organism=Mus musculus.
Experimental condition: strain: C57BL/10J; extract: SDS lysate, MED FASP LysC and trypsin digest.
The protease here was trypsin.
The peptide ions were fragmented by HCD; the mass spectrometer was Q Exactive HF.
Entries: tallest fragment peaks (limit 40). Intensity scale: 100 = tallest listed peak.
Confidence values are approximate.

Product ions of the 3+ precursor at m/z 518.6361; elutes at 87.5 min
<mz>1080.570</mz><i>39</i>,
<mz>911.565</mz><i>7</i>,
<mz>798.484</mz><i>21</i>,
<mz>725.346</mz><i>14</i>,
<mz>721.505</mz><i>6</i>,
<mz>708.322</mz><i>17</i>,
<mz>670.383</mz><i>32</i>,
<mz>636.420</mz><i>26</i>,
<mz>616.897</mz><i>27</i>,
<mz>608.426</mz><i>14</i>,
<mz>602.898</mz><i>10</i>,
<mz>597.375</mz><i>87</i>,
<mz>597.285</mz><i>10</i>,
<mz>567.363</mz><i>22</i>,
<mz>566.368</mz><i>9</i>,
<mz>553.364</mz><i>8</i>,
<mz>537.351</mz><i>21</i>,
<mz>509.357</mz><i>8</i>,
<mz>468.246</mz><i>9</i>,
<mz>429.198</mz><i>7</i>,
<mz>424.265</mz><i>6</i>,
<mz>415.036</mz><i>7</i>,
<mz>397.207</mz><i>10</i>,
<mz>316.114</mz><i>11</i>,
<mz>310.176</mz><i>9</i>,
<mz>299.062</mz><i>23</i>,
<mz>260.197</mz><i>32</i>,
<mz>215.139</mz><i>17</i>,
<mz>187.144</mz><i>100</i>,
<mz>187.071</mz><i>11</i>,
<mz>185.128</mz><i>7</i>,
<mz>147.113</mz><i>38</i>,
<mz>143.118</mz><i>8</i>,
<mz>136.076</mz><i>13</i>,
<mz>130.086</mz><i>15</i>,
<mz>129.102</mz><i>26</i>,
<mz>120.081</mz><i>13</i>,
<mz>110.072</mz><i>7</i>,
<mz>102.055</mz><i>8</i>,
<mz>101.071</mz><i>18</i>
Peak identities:
mz,ion
187.14,a2
147.11,y1
260.20,y2
670.38,y12++
129.10,y1-H2O
798.48,y7
215.14,b2
130.09,y1-NH3
316.11,GEE internal
102.06,imm E
429.20,LGEE internal
911.57,y8
424.27,LPRG internal
Suggested sequence: TLGEELLPRGLDIK, probability 90%
PTMs: none
Calculated monoisotopic mass: 1552.8825 Da
Observed mass: 1552.886 Da
Order not fixed by the main ion series: T1-L2, G3-L6, P8-D12
Another precursor seems to contribute: IRIVDPRLGIVLQEASYK (4+), giving y2 310.18, y3 397.21, y4 468.25, y5 597.29, b5 597.38, y6 725.35